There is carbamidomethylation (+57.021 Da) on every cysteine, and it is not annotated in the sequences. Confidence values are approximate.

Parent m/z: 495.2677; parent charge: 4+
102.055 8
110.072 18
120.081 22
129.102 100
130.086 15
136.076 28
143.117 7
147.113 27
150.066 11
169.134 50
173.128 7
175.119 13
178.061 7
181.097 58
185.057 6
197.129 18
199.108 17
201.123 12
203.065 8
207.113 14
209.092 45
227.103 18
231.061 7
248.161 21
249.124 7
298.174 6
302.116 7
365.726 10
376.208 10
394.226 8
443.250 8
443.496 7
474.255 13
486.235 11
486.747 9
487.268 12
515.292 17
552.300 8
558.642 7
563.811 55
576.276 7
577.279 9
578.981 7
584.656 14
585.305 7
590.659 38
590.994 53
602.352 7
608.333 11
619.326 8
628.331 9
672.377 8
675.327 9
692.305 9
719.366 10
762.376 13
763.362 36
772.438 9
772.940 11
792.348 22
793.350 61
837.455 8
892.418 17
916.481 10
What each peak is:
102.055  imm E
129.102  y1-H2O
130.086  y1-NH3
147.113  y1
181.097  a2
209.092  b2
248.161  y2
365.726  y6 2+
443.250  y16 4+
443.496  y16 4+ isotope
474.255  y4
487.268  y9 2+
515.292  y14 3+
590.659  y16 3+
590.994  y16 3+ isotope
602.352  y5
608.333  y11 2+
672.377  y12 2+
772.438  y14 2+
772.940  y14 2+ isotope
916.481  b17 2+
ID: (pyro)-QPPESLKLEAGDKKPETK [0.99]
Modifications: cyclisation to pyroglutamate on the N-terminus; Calculated monoisotopic mass: 1977.0419 Da; Precursor mass error: -0.1 ppm; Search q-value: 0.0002; Source protein: NADH dehydrogenase [ubiquinone] iron-sulfur protein 3, mitochondrial (Ndufs3, Q9DCT2); Observed mass: 1977.042 Da

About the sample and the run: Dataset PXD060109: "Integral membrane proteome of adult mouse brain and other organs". Organism(s): Mus musculus. Experimental condition: genotype: wild type; material: intestine; extract: integral membrane fraction (carbonate-extracted); time: adult. Peptides were produced with trypsin as the protease.